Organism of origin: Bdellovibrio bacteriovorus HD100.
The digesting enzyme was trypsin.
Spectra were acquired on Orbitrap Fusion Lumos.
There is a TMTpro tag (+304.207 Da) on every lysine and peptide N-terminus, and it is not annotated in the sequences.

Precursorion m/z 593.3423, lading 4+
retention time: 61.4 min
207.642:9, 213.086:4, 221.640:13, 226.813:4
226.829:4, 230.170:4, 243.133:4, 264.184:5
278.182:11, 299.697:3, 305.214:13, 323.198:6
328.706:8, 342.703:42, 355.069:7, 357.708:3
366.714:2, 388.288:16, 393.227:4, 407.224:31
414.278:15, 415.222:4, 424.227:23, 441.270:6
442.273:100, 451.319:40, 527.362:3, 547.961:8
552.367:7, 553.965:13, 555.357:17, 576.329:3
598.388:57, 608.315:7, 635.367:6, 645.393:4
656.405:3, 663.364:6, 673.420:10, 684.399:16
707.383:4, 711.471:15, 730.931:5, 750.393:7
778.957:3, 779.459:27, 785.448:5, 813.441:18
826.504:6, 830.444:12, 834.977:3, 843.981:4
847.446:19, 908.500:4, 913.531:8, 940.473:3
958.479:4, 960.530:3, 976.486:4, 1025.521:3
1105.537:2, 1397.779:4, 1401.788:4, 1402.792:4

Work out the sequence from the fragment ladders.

For precursor m/z 593.3423 and charge 4+: neutral mass 2369.340 Da.

We read the y series from the C-terminus, starting from water plus a proton (19.018):
y1 451.319: +432.301 = K(+304.21)
y2 598.388: +147.069 = F
y3 711.471: +113.083 = L/I
y4 826.504: +115.033 = D
y5 913.531: +87.027 = S
The gap from the last y ion to the whole peptide (MH+) is 1456.82, which corresponds to a gap, not read here

The b ions, taken from the N-terminus, build up from a proton (1.007):
b1 442.273: +441.266 = H with the terminal +304.21
b2 555.357: +113.084 = L/I
b3 684.399: +129.042 = E
b4 813.441: +129.042 = E
b6 1025.521: +212.080 = a gap that could be D + P

From b 1025.521, y 913.531 and the neutral mass: 432.30 = K(+304.21)

Sequence with mass gaps: HLEE[212.080]KSDLFK. Mass does not tell L from I, so L stands for either.

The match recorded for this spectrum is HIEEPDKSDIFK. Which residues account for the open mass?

Gap 212.080 -> PD (212.080)
The peptide's calculated mass is 2369.341 Da.

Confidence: 0.99
Labelled peaks: {"int(PD)": 213.086, "b1++": 221.640, "int(IE)": 243.133, "b2++": 278.182, "y2++": 299.697, "cleaved tag": 305.214, "b3++": 342.703, "b4++": 407.224, "a1+": 414.278, "b1+": 442.273, "y1+": 451.319, "a2+": 527.362, "b9+++": 553.965, "b2+": 555.357, "y2+": 598.388, "int(DKS)": 635.367, "a3+": 656.405, "y6++": 673.420, "b3+": 684.399, "y3+": 711.471, "y7++": 730.931, "int(DKSD)": 750.393, "y8++": 779.459, "a4+": 785.448, "b4+": 813.441, "y4+": 826.504, "b9++": 830.444, "y9-H2O++": 834.977, "y9++": 843.981, "int(PDKSD)": 847.446, "y10++": 908.500, "y5+": 913.531, "int(PDKSDI)": 960.530, "b6+": 1025.521}